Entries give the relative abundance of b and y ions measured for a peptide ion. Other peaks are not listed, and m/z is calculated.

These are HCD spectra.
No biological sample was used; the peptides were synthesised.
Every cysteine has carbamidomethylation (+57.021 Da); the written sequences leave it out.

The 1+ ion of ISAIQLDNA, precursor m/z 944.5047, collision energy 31
201.123 | 11 = b2+
204.098 | 8 = y2+
272.160 | 100 = b3+
319.125 | 8 = y3+
385.245 | 52 = b4+
432.209 | 13 = y4+
513.303 | 75 = b5+
560.267 | 16 = y5+
626.387 | 15 = b6+
741.414 | 15 = b7+

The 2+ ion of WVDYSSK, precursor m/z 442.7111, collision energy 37
147.113 | 51 = y1+
234.145 | 85 = y2+
321.177 | 100 = y3+
484.240 | 62 = y4+
599.267 | 57 = y5+
698.336 | 42 = y6+

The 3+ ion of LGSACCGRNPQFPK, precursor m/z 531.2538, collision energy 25
171.113 | 11 = b2+
244.166 | 5 = y2+
258.145 | 3 = b3+
391.234 | 1 = y3+
472.259 | 1 = y8++
552.274 | 5 = y9++
616.345 | 1 = y5+
632.290 | 18 = y10++
667.808 | 14 = y11++
711.324 | 53 = y12++
739.835 | 100 = y13++

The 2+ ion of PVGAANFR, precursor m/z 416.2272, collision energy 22
197.128 | 22 = b2+
254.150 | 3 = b3+
325.187 | 2 = b4+
367.701 | 2 = y7++
436.230 | 2 = y3+
507.267 | 6 = y4+
578.305 | 4 = y5+
635.326 | 100 = y6+
734.394 | 23 = y7+

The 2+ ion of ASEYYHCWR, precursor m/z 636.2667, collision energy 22
175.119 | 14 = y1+
288.119 | 33 = b3+
329.648 | 7 = y4++
361.198 | 20 = y2+
376.156 | 27 = b6++
411.179 | 13 = y5++
451.182 | 30 = b4+
492.711 | 52 = y6++
521.229 | 51 = y3+
557.232 | 73 = y7++
600.748 | 57 = y8++
614.246 | 20 = b5+
658.288 | 100 = y4+
751.305 | 29 = b6+
821.351 | 85 = y5+
911.335 | 13 = b7+
984.414 | 35 = y6+
1097.415 | 9 = b8+
1113.457 | 12 = y7+

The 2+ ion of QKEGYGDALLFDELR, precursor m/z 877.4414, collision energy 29
175.119 | 28 = y1+
257.161 | 11 = b2+
288.203 | 42 = y2+
386.203 | 36 = b3+
417.246 | 44 = y3+
443.225 | 3 = b4+
532.273 | 25 = y4+
606.288 | 6 = b5+
663.310 | 3 = b6+
679.341 | 50 = y5+
778.337 | 6 = b7+
792.425 | 50 = y6+
813.412 | 25 = y14++
905.509 | 36 = y7+
976.546 | 75 = y8+
1075.542 | 3 = b10+
1091.573 | 22 = y9+
1148.595 | 100 = y10+
1311.658 | 22 = y11+
1337.637 | 3 = b12+
1368.679 | 64 = y12+
1497.722 | 75 = y13+

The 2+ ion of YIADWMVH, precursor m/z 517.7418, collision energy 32
156.077 | 87 = y1+
255.145 | 52 = y2+
277.155 | 32 = b2+
386.186 | 27 = y3+
572.265 | 27 = y4+
687.292 | 14 = y5+
758.329 | 100 = y6+
871.413 | 16 = y7+

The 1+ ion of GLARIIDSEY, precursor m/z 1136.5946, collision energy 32
171.113 | 2 = b2+
242.150 | 3 = b3+
398.251 | 11 = b4+
511.335 | 2 = b5+
624.419 | 5 = b6+
739.446 | 100 = b7+
826.478 | 2 = b8+
955.521 | 13 = b9+
966.489 | 2 = y8+

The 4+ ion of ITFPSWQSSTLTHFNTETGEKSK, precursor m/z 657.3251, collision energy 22
215.139 | 26 = b2+
362.207 | 2 = b3+
589.623 | 2 = y16+++
632.310 | 5 = y17+++
639.310 | 14 = y11++
649.352 | 7 = y6+
694.336 | 2 = y18+++
755.698 | 100 = y20+++
796.899 | 5 = y14++
804.720 | 72 = y21+++
838.403 | 9 = y22+++
840.415 | 5 = y15++
883.931 | 14 = y16++
1133.043 | 5 = y20++

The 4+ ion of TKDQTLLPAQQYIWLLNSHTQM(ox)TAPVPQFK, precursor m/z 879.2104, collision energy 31
147.113 | 5 = y1+
230.150 | 4 = b2+
294.181 | 17 = y2+
345.177 | 3 = b3+
422.240 | 4 = y3+
473.235 | 2 = b4+
519.293 | 100 = y4+
574.283 | 4 = b5+
612.833 | 5 = b11++
618.361 | 2 = y5+
687.367 | 16 = b6+
694.364 | 9 = b12++
700.853 | 4 = y12++
715.414 | 30 = y6+
744.369 | 4 = y13++
750.906 | 2 = b13++
786.451 | 6 = y7+
800.451 | 41 = b7+
857.933 | 14 = y15++
900.488 | 3 = b15++
905.464 | 4 = y23+++
914.475 | 10 = y16++
968.541 | 6 = b9+
1007.514 | 19 = y17++
1034.534 | 4 = y9+
1064.056 | 5 = y18++
1096.600 | 8 = b10+
1145.588 | 5 = y19++
1162.593 | 3 = y10+
1224.658 | 5 = b11+
1387.722 | 2 = b12+
1400.699 | 2 = y12+
1487.731 | 3 = y13+
1500.806 | 2 = b13+

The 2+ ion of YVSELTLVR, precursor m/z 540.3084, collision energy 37
175.119 | 21 = y1+
263.139 | 17 = b2+
274.187 | 5 = y2+
350.171 | 2 = b3+
387.271 | 6 = y3+
488.319 | 17 = y4+
601.403 | 24 = y5+
730.446 | 9 = y6+
817.478 | 100 = y7+
916.546 | 9 = y8+

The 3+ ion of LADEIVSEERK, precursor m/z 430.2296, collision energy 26
147.113 | 41 = y1+
185.128 | 14 = b2+
303.214 | 4 = y2+
324.669 | 4 = y5++
374.203 | 4 = y6++
429.198 | 14 = b4+
430.745 | 12 = y7++
432.257 | 12 = y3+
495.267 | 6 = y8++
552.780 | 39 = y9++
561.299 | 27 = y4+
588.299 | 55 = y10++
648.331 | 100 = y5+
747.400 | 43 = y6+
860.484 | 10 = y7+

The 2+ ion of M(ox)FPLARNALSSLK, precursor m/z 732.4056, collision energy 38
147.113 | 79 = y1+
260.197 | 34 = y2+
295.111 | 25 = b2+
347.229 | 19 = y3+
392.164 | 7 = b3+
434.261 | 27 = y4+
459.237 | 9 = b8++
547.345 | 6 = y5+
585.354 | 65 = y11++
618.382 | 3 = y6+
658.888 | 13 = y12++
846.429 | 4 = b7+
888.526 | 6 = y8+
917.466 | 11 = b8+
959.563 | 13 = y9+
1030.550 | 11 = b9+
1072.647 | 10 = y10+
1117.582 | 6 = b10+
1169.700 | 100 = y11+
1204.614 | 13 = b11+
1316.769 | 5 = y12+
1317.698 | 6 = b12+

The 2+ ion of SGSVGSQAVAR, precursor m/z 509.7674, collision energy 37
145.061 | 12 = b2+
175.119 | 8 = y1+
232.093 | 19 = b3+
246.156 | 7 = y2+
345.224 | 4 = y3+
416.262 | 11 = y4+
544.320 | 8 = y5+
631.352 | 18 = y6+
688.374 | 100 = y7+
787.442 | 14 = y8+
874.474 | 4 = y9+